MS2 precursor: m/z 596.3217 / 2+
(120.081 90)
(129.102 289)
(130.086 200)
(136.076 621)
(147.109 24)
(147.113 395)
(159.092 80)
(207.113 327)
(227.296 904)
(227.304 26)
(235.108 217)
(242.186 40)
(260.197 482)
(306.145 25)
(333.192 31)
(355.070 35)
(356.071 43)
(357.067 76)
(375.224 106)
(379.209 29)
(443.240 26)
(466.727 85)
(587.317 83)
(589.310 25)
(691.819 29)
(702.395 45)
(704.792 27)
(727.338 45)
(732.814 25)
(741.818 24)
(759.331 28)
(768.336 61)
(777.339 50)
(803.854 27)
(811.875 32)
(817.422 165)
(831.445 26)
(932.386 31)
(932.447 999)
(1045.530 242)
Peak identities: 932.447 = b8 | 260.197 = y2 | 147.113 = y1 | 129.102 = y1-H2O | 1045.530 = b9 | 130.086 = y1-NH3 | 817.422 = b7 | 375.224 = y3 | 120.081 = immonium F | 466.727 = b8++ | 587.317 = precursor-H2O++ | 702.395 = b6 | 242.186 = y2-H2O | 831.445 = y7 | 589.310 = b5
Proposed peptide: FGRDLLDDLK (prob. 0.99)
Modifications: none
Elemental formula: C53H86N14O17
Calculated monoisotopic mass: 1190.6295 Da
Mass error: -0.6 ppm
Bond coverage: 6 of 9
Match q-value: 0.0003
Neutral mass: 1190.629 Da
Termini: one end was not made by the enzyme

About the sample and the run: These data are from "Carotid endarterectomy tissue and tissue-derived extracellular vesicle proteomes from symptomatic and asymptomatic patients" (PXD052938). In terms of species, the sample is from Homo sapiens. Proteolytic enzyme: trypsin. Instrument: Orbitrap Exploris 480; fragmentation: HCD.